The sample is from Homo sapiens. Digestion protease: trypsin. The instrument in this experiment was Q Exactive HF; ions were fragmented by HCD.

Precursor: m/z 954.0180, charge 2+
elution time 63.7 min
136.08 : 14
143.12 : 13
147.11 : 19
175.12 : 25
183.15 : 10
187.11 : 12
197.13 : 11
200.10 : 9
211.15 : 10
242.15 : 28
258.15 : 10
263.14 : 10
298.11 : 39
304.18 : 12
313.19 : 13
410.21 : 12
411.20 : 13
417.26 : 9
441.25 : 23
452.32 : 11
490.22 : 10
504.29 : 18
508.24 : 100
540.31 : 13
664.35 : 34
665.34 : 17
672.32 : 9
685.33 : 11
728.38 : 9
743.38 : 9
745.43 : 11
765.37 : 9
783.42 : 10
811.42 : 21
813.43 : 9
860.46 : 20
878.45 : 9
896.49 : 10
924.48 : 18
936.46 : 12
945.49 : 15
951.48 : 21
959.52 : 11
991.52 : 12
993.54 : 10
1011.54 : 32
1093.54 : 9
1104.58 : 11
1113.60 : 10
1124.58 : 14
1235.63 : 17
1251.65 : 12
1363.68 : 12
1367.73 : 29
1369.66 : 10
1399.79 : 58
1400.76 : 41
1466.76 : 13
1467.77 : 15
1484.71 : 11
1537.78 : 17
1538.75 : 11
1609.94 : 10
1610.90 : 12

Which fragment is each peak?
y1 at 147.11, internal PL-CO at 183.15, internal QA at 200.10, internal PL at 211.15, b3 at 242.15, y2 at 298.11, internal FR at 304.18, internal ALQ at 313.19, internal LFR at 417.26, b5 at 441.25, y4 at 508.24, b6 at 540.31, y5 at 664.35, y6 at 811.42, b9 at 896.49, precursor-NH3²⁺ at 945.49, y8-H2O at 993.54, y8 at 1011.54, y10-NH3 at 1235.63, b13 at 1399.79, y12 at 1466.76, y12+i at 1467.77, y13 at 1537.78

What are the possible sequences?
GALQAVDQLSLFRPLC(triox)K
Estimated confidence: probable
Not ruled out: none